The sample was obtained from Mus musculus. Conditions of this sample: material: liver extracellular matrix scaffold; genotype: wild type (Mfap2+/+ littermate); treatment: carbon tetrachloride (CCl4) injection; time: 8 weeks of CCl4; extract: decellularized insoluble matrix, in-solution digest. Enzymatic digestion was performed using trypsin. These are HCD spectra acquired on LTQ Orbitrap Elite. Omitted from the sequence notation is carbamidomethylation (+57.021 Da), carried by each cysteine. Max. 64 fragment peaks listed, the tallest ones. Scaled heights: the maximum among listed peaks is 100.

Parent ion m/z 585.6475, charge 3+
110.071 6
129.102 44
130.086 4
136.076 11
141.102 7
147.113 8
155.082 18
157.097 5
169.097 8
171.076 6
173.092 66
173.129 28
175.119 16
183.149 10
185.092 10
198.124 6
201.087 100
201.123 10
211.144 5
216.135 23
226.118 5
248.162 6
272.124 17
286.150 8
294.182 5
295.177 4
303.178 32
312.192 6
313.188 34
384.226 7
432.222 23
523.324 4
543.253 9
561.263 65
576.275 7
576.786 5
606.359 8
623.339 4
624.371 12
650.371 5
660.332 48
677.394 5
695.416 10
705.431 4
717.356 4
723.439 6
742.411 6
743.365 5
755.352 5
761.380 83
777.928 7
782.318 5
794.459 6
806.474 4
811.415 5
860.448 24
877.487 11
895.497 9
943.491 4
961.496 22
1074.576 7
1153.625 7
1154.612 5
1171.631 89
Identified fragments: 175.119 y(1)+; 303.178 y(2)+; 432.222 y(3)+; 561.263 y(4)+; 660.332 y(5)+; 761.380 y(6)+; 860.448 y(7)+; 961.496 y(8)+; 1074.576 y(9)+; 1171.631 y(10)+; 650.371 y(11)++; 742.411 y(13)++; 777.928 y(14)++; 201.087 b(2)+; 272.124 b(3)+; 895.497 b(9)+; 286.150 y(2)-NH3+; 543.253 y(4)-H2O+; 743.365 y(6)-H2O+; 943.491 y(8)-H2O+; 1153.625 y(10)-H2O+; 1154.612 y(10)-NH3+; 877.487 b(9)-H2O+; 173.092 a(2)+; 141.102 internal AP-CO; 157.097 internal PS-CO; 169.097 internal AP; 173.129 internal TV-CO; 183.149 internal PI-CO; 185.092 internal PS; 198.124 internal SK-H2O; 201.123 internal TV; 211.144 internal PI; 216.135 internal SK; 294.182 internal PIT-H2O; 295.177 internal PSK-H2O; 312.192 internal PIT; 313.188 internal PSK; 384.226 internal APSK; 523.324 internal PSKPI; 624.371 internal PSKPIT
ID: AEAPSKPITVTVEEQR
Certainty: 0.99
Modifications: none
Molecular formula: C75H127N21O27
Precursor mass error: -0.2 ppm
Share of listed intensity explained: 82%
Cleavages seen: 13 of 15
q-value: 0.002
Neutral mass: 1753.921 Da
Cleavage: one end was not made by the enzyme
Order not fixed by the main ion series: A1-E2, P4-S5